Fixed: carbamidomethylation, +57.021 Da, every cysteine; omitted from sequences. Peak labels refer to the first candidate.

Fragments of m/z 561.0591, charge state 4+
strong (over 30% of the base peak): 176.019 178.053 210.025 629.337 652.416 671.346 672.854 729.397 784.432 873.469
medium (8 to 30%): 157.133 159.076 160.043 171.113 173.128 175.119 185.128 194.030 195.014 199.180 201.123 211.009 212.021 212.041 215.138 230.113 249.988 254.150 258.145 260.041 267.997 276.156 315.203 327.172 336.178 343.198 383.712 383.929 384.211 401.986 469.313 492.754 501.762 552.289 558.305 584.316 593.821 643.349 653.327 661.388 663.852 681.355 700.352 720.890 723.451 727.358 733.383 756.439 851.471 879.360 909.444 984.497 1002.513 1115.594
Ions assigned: 276.16: y2 +EK, 661.39: y5 +KKE, 873.47: y7 +PD, 1002.51: y8 +E, 501.76: y8^2, 1115.59: y9 +I, 558.31: y9^2, 593.82: y10^2 +A, 629.34: y11^2 +A, 672.85: y12^2 +S, 729.40: y13^2 +I, 584.32: b5, 671.35: b6 +S, 336.18: b6^2, 784.43: b7 +L, 258.15: y2-H2O, 984.50: y8-H2O, 492.75: y8-H2O^2, 663.85: y12-H2O^2, 720.89: y13-NH3^2, 327.17: b6-H2O^2, 383.71: b7-H2O^2, 643.35: a6, 756.44: a7, 157.13: int. AI-CO, 159.08: int. SA, 173.13: int. SL-CO, 185.13: int. AI, 201.12: int. SL, 230.11: int. SAA, 343.20: int. ISAA, 727.36: int. PDKKEE
Rank 1: VREAQSLISAAIEPDKKEEK, 0.99
Chemical formula: C96H165N27O34; Calculated mass: 2240.2012 Da; Explained intensity: 53%

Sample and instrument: The study's record names Homo sapiens and Mus musculus. The proteins underwent trypsin digestion. What were the spectra measured on? Q Exactive.